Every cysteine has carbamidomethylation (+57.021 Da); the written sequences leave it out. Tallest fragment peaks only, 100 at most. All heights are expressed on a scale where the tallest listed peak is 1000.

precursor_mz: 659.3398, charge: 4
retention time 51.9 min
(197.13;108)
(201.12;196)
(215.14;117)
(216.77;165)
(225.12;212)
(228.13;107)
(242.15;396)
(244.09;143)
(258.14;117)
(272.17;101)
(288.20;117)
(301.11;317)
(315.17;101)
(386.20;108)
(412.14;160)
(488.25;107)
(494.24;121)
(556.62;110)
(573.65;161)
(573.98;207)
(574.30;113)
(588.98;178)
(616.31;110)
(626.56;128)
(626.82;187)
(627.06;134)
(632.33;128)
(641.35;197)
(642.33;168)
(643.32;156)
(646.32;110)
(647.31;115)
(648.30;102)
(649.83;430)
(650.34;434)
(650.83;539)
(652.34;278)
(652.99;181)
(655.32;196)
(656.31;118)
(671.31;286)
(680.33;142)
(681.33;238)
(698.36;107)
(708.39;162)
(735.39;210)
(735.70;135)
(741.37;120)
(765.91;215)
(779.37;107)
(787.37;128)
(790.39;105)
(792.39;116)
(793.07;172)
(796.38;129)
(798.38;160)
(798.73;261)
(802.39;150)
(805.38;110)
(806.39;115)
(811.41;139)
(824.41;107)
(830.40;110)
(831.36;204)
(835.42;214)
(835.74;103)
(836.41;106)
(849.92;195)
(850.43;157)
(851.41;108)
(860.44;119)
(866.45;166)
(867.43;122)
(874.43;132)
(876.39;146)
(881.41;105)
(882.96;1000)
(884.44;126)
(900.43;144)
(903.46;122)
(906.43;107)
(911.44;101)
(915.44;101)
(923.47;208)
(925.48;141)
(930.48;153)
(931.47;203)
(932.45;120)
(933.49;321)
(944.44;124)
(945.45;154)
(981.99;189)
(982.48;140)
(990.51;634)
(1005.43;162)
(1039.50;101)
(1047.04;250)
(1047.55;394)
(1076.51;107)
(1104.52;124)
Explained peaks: 488.25 = y7(2+), 708.39 = y11(2+), 556.62 = y13(3+) +HD, 882.96 = y14(2+) +P, 588.98 = y14(3+), 933.49 = y15(2+) +T, 990.51 = y16(2+) +N, 1047.04 = y17(2+) +I, 698.36 = y17(3+), 242.15 = b2 +LQ, 1104.52 = b10, 765.91 = b14(2+), 650.34 = y10-NH3(2+), 874.43 = y14-NH3(2+), 981.99 = y16-NH3(2+), 225.12 = b2-NH3, 650.83 = b12-H2O(2+), 903.46 = b16-NH3(2+), 301.11 = internal QGD, 1047.55 = y17(2+) isotope
Leading candidate: LQGDQINTPHDVLVEYQQRPQR, 90%
Bonds covered: 10 of 21
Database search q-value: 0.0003
Protein match: Uridine phosphorylase 1 (Upp1, P52624)
Protein positions: 277-298
Protein's organism: Mus musculus

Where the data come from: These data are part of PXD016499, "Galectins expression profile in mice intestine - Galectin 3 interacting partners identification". The biological material was derived from Mus musculus. The sample: strain: C57BL/6; material: jejunum enterocytes. Proteins were cut into peptides with trypsin. The technique used to fragment the peptides was HCD.